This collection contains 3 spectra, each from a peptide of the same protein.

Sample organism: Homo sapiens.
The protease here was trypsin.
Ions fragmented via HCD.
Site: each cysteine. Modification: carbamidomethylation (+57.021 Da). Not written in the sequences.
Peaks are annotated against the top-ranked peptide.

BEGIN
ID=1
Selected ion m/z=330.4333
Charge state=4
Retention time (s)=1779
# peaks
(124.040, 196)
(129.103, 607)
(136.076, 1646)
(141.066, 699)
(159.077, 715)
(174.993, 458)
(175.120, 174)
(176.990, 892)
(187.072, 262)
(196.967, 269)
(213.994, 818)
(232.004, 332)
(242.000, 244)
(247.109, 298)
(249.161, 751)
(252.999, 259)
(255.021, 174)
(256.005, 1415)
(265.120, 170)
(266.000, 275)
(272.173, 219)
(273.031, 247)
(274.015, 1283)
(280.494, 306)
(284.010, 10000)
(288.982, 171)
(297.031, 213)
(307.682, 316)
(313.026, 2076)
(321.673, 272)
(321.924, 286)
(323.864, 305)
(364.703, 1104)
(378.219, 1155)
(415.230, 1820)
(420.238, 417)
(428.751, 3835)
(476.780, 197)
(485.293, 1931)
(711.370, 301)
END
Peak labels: 175.120 (y1+ +R), 272.173 (y2+ +P), 307.682 (y4++ +WR), 364.703 (y5++ +N), 428.751 (y6++ +K), 485.293 (y7++ +I), 323.864 (y7+++), 378.219 (y8+++ +Y), 187.072 (b2+ +GE), 711.370 (y5-NH3+), 420.238 (y6-NH3++), 476.780 (y7-NH3++), 159.077 (a2+), 136.076 (immonium Y)
Best match: GEYIKNWRPR
Conf.: very high

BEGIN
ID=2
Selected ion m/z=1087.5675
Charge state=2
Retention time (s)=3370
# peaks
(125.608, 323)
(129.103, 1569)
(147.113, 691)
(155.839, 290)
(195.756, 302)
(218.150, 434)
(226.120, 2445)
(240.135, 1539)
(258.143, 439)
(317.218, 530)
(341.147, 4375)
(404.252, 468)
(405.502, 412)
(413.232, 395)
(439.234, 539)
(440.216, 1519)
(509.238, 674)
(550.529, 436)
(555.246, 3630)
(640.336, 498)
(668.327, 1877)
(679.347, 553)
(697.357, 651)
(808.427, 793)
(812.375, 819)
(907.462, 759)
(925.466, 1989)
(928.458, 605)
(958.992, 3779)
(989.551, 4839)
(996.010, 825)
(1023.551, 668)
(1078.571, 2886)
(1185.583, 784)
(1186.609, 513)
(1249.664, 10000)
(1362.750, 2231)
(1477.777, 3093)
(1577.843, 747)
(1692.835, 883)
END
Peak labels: 147.113 (y1+ +K), 218.150 (y2+ +A), 317.218 (y3+ +V), 404.252 (y4+ +S), 989.551 (y9+), 1249.664 (y11+ +PY), 1362.750 (y12+ +L), 1477.777 (y13+ +D), 958.992 (y17++), 258.143 (b2+ +EK), 697.357 (b6+), 812.375 (b7+ +D), 925.466 (b8+ +L), 1185.583 (b10+ +PY), 129.103 (y1-H2O+), 240.135 (b2-H2O+), 679.347 (b6-H2O+), 907.462 (b8-H2O+), 1078.571 (parent-H2O++), 226.120 (PQ internal), 341.147 (PQD internal), 439.234 (PLNN internal), 440.216 (PQDV internal), 555.246 (PQDVD internal), 668.327 (PQDVDL internal)
Best match: EKPQDVDLPYPLNNFSVAK
Conf.: very high

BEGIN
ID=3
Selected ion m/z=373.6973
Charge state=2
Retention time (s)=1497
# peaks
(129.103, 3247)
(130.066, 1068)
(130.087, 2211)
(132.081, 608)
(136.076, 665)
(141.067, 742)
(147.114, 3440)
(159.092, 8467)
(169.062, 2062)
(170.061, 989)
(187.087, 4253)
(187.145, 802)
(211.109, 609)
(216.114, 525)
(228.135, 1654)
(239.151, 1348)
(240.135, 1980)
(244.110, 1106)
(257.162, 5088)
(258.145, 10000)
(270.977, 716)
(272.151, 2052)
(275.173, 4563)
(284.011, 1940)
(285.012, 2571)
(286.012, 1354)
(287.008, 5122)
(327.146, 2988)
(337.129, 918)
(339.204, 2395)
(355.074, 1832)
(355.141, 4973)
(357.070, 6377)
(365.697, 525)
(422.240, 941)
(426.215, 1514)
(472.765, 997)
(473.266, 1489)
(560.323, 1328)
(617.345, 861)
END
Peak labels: 147.114 (y1+ +K), 275.173 (y2+ +Q), 560.323 (y4+ +WV), 617.345 (y5+ +G), 129.103 (y1-H2O+), 130.087 (y1-NH3+), 257.162 (y2-H2O+), 258.145 (y2-NH3+), 272.151 (y4-NH3++), 169.062 (b2-H2O+), 355.141 (b3-H2O+), 216.114 (GW-CO internal), 228.135 (VQ internal), 244.110 (GW internal), 159.092 (immonium W)
Best match: EGWVQK
Conf.: high

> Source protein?
RAC-gamma serine/threonine-protein kinase (AKT3, Q9Y243).

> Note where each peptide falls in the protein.
EGWVQK (9-14), GEYIKNWRPR (16-25), EKPQDVDLPYPLNNFSVAK (40-58).

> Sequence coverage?
The peptides include 35 of the 479 residues of the protein (7%).